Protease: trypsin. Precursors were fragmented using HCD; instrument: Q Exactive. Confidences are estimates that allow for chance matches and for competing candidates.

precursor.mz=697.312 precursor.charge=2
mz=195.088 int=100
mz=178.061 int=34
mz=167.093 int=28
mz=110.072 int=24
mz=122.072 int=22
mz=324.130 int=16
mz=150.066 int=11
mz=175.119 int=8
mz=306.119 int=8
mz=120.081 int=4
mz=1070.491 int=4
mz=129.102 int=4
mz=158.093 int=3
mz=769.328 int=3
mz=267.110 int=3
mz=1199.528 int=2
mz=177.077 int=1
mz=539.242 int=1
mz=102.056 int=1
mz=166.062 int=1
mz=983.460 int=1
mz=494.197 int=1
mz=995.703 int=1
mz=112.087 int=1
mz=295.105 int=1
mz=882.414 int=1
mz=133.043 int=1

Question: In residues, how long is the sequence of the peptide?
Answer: The peptide has 12 residues.

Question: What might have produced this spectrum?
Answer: GHESTITEC[+57.0215]GFR
Match probability: 99%

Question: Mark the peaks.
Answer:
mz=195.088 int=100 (b2)
mz=178.061 int=34 (?)
mz=167.093 int=28 (a2)
mz=110.072 int=24 (immonium H)
mz=122.072 int=22 (?)
mz=324.130 int=16 (b3)
mz=150.066 int=11 (?)
mz=175.119 int=8 (y1)
mz=306.119 int=8 (b3-H2O)
mz=120.081 int=4 (immonium F)
mz=1070.491 int=4 (y9)
mz=129.102 int=4 (?)
mz=158.093 int=3 (y1-NH3)
mz=769.328 int=3 (y6)
mz=267.110 int=3 (int. HE)
mz=1199.528 int=2 (y10)
mz=177.077 int=1 (b2-H2O)
mz=539.242 int=1 (y4)
mz=102.056 int=1 (immonium E)
mz=166.062 int=1 (?)
mz=983.460 int=1 (y8)
mz=494.197 int=1 (b5-H2O)
mz=995.703 int=1 (?)
mz=112.087 int=1 (immonium R-NH3)
mz=295.105 int=1 (?)
mz=882.414 int=1 (y7)
mz=133.043 int=1 (immonium C(cam))